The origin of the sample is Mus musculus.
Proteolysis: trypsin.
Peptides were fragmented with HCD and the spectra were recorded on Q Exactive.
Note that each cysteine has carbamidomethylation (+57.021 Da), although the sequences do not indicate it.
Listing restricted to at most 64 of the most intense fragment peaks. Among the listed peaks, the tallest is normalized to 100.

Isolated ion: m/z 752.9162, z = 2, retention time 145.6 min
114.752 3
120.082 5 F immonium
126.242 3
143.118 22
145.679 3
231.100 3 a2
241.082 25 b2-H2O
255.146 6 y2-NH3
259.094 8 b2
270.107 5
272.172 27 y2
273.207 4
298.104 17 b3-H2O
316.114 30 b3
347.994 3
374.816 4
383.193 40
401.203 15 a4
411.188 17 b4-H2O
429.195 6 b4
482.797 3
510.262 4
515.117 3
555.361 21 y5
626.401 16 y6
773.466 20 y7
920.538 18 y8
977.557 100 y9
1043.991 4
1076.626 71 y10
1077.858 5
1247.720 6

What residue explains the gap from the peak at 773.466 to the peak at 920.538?
The gap comes to 147.072. The residue that fits is phenylalanine (F), residue mass 147.068.

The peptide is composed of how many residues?
Its length is 14 residues.

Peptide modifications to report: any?
No modifications to list.

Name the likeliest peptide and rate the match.
1. EEGIVGFFAGLIPR: firm, 99%

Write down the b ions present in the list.
b2, b3 and b4.

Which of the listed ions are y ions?
y2, y5, y6, y7, y8, y9 and y10.

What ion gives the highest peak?
The ion at m/z 977.557 is y9, corresponding to the last 9 residues (GFFAGLIPR), charge 1+.